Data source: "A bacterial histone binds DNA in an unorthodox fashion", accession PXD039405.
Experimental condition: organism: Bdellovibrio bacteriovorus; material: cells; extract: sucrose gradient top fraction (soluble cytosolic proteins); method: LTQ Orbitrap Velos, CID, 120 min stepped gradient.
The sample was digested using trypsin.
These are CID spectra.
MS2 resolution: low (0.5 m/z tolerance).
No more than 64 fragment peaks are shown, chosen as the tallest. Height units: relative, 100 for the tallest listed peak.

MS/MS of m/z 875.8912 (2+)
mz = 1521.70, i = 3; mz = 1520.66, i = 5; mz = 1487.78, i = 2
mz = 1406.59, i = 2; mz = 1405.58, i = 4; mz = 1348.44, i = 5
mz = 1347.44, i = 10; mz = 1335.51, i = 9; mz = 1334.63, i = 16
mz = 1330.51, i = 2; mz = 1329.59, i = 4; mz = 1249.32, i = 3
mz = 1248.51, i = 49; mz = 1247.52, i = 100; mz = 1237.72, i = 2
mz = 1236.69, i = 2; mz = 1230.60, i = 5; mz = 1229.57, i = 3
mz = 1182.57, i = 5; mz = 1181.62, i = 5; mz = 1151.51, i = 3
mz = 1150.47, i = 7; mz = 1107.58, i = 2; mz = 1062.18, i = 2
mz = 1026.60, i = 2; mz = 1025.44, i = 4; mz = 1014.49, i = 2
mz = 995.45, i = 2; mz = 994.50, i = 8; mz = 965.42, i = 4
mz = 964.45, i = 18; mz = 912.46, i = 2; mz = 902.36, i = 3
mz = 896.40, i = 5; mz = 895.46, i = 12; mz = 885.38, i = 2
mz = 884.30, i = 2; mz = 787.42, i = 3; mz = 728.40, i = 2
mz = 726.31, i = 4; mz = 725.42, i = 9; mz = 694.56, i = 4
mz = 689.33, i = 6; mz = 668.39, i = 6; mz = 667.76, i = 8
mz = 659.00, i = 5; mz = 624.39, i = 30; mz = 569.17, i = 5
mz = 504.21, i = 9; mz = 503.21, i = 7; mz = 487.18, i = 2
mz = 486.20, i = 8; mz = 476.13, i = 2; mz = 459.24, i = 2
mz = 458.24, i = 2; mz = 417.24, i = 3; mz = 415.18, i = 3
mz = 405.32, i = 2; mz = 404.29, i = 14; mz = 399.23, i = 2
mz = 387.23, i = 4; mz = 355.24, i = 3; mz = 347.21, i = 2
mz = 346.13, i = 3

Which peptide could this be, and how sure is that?
VMDASPWDC[Carbamidomethyl]WVGTAR (very high, 99%)

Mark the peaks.
347.21: y3
404.29: y4
503.21: y5
689.33: y6
964.45: y8
1150.47: y9
1247.52: y10
624.39: y10 2+
1334.63: y11
667.76: y11 2+
1405.58: y12
1520.66: y13
346.13: b3
417.24: b4
504.21: b5
787.42: b7
902.36: b8
1347.44: b11
387.23: y4-NH3
1229.57: y10-H2O
486.20: b5-H2O
1329.59: b11-H2O
405.32: y4 iso1
487.18: b5-H2O iso1
965.42: y8 iso1
1151.51: y9 iso1
1330.51: b11-H2O iso1
1335.51: y11 iso1
1348.44: b11 iso1
1406.59: y12 iso1
1521.70: y13 iso1

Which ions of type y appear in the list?
y3, y4, y5, y6, y8, y9, y10, y11, y12 and y13.